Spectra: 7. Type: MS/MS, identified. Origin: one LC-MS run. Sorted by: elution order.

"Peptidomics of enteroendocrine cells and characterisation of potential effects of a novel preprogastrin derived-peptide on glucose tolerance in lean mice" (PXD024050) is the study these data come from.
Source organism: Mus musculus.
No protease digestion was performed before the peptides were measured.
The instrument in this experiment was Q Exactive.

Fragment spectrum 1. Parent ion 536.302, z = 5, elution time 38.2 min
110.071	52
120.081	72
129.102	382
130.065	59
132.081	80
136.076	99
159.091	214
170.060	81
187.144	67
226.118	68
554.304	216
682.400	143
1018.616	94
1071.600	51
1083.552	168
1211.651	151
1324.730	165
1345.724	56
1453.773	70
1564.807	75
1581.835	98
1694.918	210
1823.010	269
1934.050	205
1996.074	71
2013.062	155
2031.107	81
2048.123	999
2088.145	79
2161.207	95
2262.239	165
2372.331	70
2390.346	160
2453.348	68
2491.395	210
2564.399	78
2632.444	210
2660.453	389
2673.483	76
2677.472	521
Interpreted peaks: 110.07 = imm. H; 159.09 = imm. W; 226.12 = int PQ; 554.30 = y4; 682.40 = y5; 1083.55 = y9; 1211.65 = y10; 1324.73 = y11; 1453.77 = y12; 1564.81 = y13-17; 1581.84 = y13; 1694.92 = y14; 1823.01 = y15; 1934.05 = y16-17; 1996.07 = b17; 2031.11 = y17-17; 2048.12 = y17; 2161.21 = y18; 2262.24 = y19; 2372.33 = y20-18; 2390.35 = y20; 2491.40 = y21; 2677.47 = parent
Putative IDs: {"WTKTLPQKIQELKASQDKHREL": "99%"}
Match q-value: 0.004
Source protein: Acylcarnitine hydrolase (Ces2c, Q91WG0)
Order not shown by the fragments: P6-Q7, A14-D17, H19-L22

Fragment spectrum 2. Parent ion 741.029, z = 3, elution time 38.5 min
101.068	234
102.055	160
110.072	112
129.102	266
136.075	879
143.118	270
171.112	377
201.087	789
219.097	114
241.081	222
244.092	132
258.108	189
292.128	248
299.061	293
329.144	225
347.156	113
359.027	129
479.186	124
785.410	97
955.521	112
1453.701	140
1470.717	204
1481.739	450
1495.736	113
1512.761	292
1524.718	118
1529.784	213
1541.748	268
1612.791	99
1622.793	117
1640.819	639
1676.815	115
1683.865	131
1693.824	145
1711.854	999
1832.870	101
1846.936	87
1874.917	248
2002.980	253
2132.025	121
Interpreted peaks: 102.06 = imm. E; 136.08 = imm. Y; 143.12 = a2; 171.11 = b2; 201.09 = y2-18; 219.10 = y2; 244.09 = int DQ; 258.11 = int QE; 292.13 = int YQ; 329.14 = y3-18; 347.16 = y3; 785.41 = b8; 955.52 = b10; 1495.74 = b15-17; 1512.76 = b15; 1640.82 = b16; 1683.87 = a17; 1711.85 = b17; 1846.94 = a18; 1874.92 = b18; 2002.98 = b19; 2132.03 = b20
Putative IDs: {"VAAGDDKKGIVDQSQQAYQEA": "90%"}
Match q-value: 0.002
Source protein: 14-3-3 protein zeta/delta (Ywhaz, P63101)
Order not shown by the fragments: V1-A2, A3-K8, G9-I10, V11-Q15

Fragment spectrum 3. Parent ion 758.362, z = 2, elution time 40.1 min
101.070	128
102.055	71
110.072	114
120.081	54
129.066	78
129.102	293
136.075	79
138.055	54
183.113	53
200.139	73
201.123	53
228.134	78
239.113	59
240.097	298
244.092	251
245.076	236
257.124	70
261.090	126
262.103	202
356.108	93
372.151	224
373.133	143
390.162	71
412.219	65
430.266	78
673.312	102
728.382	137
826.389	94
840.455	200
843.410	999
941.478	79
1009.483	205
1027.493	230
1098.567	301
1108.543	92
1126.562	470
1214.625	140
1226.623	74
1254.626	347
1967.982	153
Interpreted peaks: 101.07 = imm. Q; 200.14 = int VQ-28; 228.13 = int VQ; 244.09 = y2-18; 245.08 = y2-17; 257.12 = int QQ; 262.10 = y2; 372.15 = y3-18; 373.13 = y3-17; 390.16 = y3; 412.22 = int PSVQ; 673.31 = y6; 728.38 = b6; 826.39 = b7-17; 843.41 = b7; 1009.48 = b9-18; 1027.49 = b9; 1098.57 = a10; 1108.54 = b10-18; 1126.56 = b10; 1226.62 = a11; 1254.63 = b11
Putative IDs: {"IGRTWNDPSVQQD": "90%"}
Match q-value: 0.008
Source protein: Endoplasmic reticulum chaperone BiP (Hspa5, P20029)
Order not shown by the fragments: I1-N6, P8-S9, Q12-D13

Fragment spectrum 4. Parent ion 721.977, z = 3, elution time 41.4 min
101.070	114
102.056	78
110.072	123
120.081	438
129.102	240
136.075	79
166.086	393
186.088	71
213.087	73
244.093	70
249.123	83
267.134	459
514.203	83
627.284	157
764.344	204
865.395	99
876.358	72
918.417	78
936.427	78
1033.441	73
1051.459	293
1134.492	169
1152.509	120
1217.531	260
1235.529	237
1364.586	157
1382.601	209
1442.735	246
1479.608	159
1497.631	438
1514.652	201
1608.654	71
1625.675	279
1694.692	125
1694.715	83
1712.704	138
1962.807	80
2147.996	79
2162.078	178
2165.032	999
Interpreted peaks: 101.07 = imm. Q; 102.06 = imm. E; 110.07 = imm. H; 120.08 = imm. F; 166.09 = y1; 186.09 = int GQ; 244.09 = int DQ; 249.12 = y2-18; 267.13 = y2; 514.20 = b4; 627.28 = b5; 764.34 = b6; 865.40 = b7; 876.36 = b16-18^2; 918.42 = b8-18; 936.43 = b8; 1033.44 = b9-18; 1051.46 = b9; 1134.49 = b10-18; 1152.51 = b10; 1235.53 = b11-18; 1364.59 = b12-18; 1382.60 = b12; 1479.61 = b13-18; 1497.63 = b13; 1608.65 = b14-17; 1625.68 = b14; 1694.72 = b15-18; 1712.70 = b15
Putative IDs: {"FDNHIHTADTTEDQSGQTF": "99%"}
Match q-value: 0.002
Source protein: Potassium-transporting ATPase alpha chain 1 (Atp4a, Q64436)
Order not shown by the fragments: F1-H4, T11-E12, G16-Q17

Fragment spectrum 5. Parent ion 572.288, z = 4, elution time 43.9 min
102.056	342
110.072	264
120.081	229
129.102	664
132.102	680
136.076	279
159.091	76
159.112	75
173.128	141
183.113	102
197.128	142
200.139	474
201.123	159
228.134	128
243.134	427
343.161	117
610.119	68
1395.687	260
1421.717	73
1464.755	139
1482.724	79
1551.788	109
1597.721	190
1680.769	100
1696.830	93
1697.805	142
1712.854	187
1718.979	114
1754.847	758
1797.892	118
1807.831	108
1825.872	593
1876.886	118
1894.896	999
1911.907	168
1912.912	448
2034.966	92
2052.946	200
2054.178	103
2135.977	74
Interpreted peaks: 102.06 = imm. E; 110.07 = imm. H; 132.10 = y1; 159.09 = imm. W; 173.13 = int SL-28; 183.11 = b2-17; 200.14 = b2; 201.12 = int SL; 243.13 = y2-18; 1395.69 = b12; 1482.72 = b13; 1680.77 = b16-17; 1697.81 = b16; 1754.85 = b17; 1797.89 = a18; 1825.87 = b18; 1894.90 = b19-18; 1912.91 = b19
Putative IDs: {"AKWNTEDKVSHVSTGGGASLEL": "90%"}
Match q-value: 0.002
Source protein: Phosphoglycerate kinase 1 (Pgk1, P09411)
Order not shown by the fragments: A1-K2, W3-V12, T14-G16, L20-E21

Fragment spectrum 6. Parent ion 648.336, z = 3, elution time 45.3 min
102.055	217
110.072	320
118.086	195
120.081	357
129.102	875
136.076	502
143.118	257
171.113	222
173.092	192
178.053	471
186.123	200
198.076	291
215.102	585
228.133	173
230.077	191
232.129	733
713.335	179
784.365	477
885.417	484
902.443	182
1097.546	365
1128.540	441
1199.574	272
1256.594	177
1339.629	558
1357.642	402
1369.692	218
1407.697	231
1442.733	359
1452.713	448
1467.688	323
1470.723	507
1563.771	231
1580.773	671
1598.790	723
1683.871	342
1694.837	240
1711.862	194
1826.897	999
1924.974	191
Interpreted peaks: 118.09 = y1; 143.12 = int GL-28; 171.11 = int GL; 173.09 = int AT; 215.10 = y2-17; 228.13 = int LN; 230.08 = b2; 232.13 = y2; 713.34 = b6; 784.37 = b7; 885.42 = b8; 1128.54 = b10; 1199.57 = b11; 1256.59 = b12; 1339.63 = b13-18; 1357.64 = b13; 1442.73 = a14; 1452.71 = b14-18; 1470.72 = b14; 1580.77 = b16-18; 1598.79 = b16; 1683.87 = a17; 1694.84 = b17-17; 1711.86 = b17
Putative IDs: {"NDAQRQATKDAGTIAGLNV": "99%"}
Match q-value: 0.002
Source protein: Endoplasmic reticulum chaperone BiP (Hspa5, P20029)
Order not shown by the fragments: N1-D2, A3-Q6, K9-D10, A15-G16

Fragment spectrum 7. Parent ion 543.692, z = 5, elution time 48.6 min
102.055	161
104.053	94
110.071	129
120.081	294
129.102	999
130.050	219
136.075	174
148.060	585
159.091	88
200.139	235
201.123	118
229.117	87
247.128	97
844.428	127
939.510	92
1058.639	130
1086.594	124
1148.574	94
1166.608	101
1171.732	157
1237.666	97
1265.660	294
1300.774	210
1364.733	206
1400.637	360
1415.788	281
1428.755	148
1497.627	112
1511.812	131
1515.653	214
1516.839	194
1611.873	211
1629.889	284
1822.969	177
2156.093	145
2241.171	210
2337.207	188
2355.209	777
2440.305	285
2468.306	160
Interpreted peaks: 102.06 = imm. E; 104.05 = imm. M; 110.07 = imm. H; 120.08 = imm. F; 130.05 = y1-18; 148.06 = y1; 159.09 = imm. W; 200.14 = b2; 229.12 = y2-18; 247.13 = y2; 844.43 = b7; 1148.57 = b10-18; 1166.61 = b10; 1237.67 = a11; 1265.66 = b11; 1364.73 = b12; 1511.81 = b13; 2241.17 = b20; 2337.21 = b21-18; 2355.21 = b21; 2440.31 = a22; 2468.31 = b22
Putative IDs: {"AKTEWLDGKHVVFGKVKEGMNIVE": "90%"}
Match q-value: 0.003
Source protein: Peptidyl-prolyl cis-trans isomerase A (Ppia, P17742)
Order not shown by the fragments: A1-K2, T3-D7, G8-H10, G14-M20